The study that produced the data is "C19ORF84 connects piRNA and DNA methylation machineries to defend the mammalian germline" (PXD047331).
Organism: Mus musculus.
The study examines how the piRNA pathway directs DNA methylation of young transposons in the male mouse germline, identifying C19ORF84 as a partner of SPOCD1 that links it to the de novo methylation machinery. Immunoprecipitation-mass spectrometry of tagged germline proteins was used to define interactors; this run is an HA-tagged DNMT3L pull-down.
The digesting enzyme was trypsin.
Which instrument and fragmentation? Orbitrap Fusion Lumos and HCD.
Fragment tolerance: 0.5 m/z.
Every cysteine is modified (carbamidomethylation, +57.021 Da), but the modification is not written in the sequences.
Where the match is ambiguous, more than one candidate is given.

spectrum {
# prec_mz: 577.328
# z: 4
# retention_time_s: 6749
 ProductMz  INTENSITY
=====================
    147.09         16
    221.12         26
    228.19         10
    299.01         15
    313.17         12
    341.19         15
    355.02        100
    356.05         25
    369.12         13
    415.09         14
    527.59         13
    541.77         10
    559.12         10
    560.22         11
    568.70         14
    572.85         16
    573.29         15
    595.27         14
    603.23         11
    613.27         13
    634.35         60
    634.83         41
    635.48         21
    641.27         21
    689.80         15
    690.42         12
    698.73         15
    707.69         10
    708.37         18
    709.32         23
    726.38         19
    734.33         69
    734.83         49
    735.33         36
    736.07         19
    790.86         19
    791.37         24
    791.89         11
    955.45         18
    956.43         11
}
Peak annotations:
147.09: y1
369.12: b4-NH3
568.70: b11++
572.85: parent-H2O++++
595.27: b6-H2O
613.27: b6
634.35: y12++
641.27: y18+++
698.73: y13++
708.37: b7-H2O
709.32: b7-NH3
726.38: b7
734.33: y14++
791.37: y15++
955.45: y9
956.43: y9 M+1
Matches:
* QGSLLNLLAEPSKPVGHASIFK, probability 0.90
Modified residues: none | Calculated mass: 2305.2794 Da | Species: Mus musculus | Neutral mass: 2305.283 Da